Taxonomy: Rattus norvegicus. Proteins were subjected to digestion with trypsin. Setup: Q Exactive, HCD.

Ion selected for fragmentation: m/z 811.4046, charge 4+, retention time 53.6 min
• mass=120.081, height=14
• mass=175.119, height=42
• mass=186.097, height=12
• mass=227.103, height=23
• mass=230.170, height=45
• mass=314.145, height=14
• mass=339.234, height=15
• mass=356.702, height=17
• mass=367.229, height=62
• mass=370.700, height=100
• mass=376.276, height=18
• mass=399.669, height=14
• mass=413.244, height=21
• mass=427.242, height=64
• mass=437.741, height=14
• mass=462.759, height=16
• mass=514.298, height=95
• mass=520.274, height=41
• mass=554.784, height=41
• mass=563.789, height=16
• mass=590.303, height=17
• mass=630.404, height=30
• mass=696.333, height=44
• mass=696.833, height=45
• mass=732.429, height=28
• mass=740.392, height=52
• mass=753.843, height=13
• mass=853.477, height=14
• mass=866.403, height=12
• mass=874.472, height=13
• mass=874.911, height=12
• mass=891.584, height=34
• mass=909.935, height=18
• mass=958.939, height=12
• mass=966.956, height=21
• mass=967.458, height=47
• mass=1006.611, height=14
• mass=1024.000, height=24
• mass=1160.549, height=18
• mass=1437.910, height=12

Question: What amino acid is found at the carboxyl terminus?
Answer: R, arginine.

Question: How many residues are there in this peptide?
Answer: Residues: 26.

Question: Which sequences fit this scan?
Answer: [TMT6plex]-HFPELADSAINAQLDLC[Carbamidomethyl]EDEDVSIRR - very high

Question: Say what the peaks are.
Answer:
mz,ion
120.081,F immonium
175.119,y1+
227.103,int PE
230.170,intact tag
314.145,int NAQ
339.234,a1+
367.229,b1+
370.700,b4++
427.242,b5++
437.741,y7++
462.759,b6++
514.298,b2+
520.274,b7++
554.784,b8-H2O++
563.789,b8++
590.303,b9-H2O++
630.404,y5+
696.333,y11++
696.833,y11++ iso1
740.392,b4+
753.843,y12++
853.477,b5+
874.472,y7+
909.935,y15++
966.956,y16++
967.458,y16++ iso1